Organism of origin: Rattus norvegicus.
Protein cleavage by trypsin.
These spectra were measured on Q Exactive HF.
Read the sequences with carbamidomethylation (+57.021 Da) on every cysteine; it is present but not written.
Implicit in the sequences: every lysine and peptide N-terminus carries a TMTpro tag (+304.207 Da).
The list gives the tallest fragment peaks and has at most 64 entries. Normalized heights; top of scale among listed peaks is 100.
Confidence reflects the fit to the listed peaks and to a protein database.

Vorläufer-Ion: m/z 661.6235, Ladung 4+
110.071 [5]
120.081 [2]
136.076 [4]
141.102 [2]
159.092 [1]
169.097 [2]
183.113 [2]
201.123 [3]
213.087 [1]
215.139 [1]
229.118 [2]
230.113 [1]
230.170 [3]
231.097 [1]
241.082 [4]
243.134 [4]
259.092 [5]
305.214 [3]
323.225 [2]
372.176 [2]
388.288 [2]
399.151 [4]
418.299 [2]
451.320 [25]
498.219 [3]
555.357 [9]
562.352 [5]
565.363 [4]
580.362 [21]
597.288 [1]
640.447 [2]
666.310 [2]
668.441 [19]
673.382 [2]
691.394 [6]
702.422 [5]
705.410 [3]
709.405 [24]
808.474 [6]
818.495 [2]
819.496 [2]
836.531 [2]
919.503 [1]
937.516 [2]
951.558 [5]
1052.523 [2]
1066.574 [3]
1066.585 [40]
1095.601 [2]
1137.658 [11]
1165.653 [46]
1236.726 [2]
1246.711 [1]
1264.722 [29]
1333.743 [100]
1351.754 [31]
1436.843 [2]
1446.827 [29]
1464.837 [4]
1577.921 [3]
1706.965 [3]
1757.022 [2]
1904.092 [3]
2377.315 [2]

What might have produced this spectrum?
LHLPADDVVSIIEEVEEK, probability 99%

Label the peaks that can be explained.
1333.743: b10-H2O
1165.653: b8
1066.585: b7
1351.754: b10
1264.722: b9
1446.827: b11-H2O
451.320: y1
709.405: y3
580.362: y2
668.441: b3
1137.658: a8
555.357: b2
691.394: y3-H2O
808.474: y4
562.352: y2-H2O
259.092: internal EE
110.071: immonium H
951.558: b6
399.151: internal PADD
243.134: internal IE
241.082: internal EE-H2O
1464.837: b11
201.123: internal SI
1706.965: b13
305.214: whole tag
498.219: internal PADDV
1577.921: b12
229.118: internal EV
937.516: y5
418.299: b1
169.097: internal PA
1236.726: a9
836.531: b5
372.176: internal IEE
183.113: internal SI-H2O
1436.843: a11
640.447: a3
141.102: internal PA-CO
919.503: y5-H2O
231.097: internal EE-CO
215.139: internal IE-CO
1246.711: b9-H2O
597.288: internal PADDVV

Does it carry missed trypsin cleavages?
Count: 0.

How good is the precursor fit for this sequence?
Calculated m/z: 661.6239; error: -0.6 ppm.

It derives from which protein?
Neurosecretory protein VGF (Vgf, P20156), residues 466 to 483.

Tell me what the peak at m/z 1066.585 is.
The peak at m/z 1066.585 belongs to b7, i.e. the first 7 residues (LHLPADD), charge 1+.